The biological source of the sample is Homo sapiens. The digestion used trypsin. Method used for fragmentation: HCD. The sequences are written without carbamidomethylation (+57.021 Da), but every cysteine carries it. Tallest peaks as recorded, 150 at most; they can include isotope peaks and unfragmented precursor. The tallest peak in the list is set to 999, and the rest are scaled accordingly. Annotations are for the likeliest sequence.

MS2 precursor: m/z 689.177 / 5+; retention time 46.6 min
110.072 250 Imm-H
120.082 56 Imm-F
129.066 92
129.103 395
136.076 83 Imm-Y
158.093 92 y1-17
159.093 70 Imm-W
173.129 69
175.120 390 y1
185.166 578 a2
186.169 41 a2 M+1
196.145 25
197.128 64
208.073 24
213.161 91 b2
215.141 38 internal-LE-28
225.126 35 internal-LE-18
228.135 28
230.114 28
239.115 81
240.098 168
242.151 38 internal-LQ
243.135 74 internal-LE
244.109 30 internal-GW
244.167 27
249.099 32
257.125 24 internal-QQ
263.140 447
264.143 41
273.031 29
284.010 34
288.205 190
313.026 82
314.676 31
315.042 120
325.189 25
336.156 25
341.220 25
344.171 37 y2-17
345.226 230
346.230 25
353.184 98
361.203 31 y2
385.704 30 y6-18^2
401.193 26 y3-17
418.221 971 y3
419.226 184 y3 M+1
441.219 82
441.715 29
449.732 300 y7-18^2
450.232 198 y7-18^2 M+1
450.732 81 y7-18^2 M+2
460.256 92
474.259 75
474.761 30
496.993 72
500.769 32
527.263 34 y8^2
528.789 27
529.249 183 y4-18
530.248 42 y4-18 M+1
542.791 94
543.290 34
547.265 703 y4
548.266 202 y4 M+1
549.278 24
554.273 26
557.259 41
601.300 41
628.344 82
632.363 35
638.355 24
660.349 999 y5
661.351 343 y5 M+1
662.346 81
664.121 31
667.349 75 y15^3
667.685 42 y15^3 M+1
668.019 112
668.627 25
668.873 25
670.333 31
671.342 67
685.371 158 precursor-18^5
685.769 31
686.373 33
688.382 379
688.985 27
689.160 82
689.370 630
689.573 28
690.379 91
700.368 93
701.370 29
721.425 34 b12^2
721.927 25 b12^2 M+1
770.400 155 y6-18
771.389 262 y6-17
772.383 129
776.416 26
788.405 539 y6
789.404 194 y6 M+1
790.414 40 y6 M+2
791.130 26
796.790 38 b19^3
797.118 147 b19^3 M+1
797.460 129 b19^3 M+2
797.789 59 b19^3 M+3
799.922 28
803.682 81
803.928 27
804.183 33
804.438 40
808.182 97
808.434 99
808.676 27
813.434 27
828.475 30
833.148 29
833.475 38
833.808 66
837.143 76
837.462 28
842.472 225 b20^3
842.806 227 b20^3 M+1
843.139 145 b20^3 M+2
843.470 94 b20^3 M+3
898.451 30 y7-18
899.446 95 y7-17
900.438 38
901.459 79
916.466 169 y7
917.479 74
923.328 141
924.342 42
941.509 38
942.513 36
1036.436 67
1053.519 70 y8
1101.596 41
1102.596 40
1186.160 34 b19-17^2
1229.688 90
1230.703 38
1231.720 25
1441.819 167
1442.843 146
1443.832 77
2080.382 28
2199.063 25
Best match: LVKSIFRVVFHDRRLQYTEHQQLEGWR with an M+1 precursor (85%)
Formula: C157H242N48O40; Intensity explained: 56%; Cleavages seen: 10 of 26; Species: Homo sapiens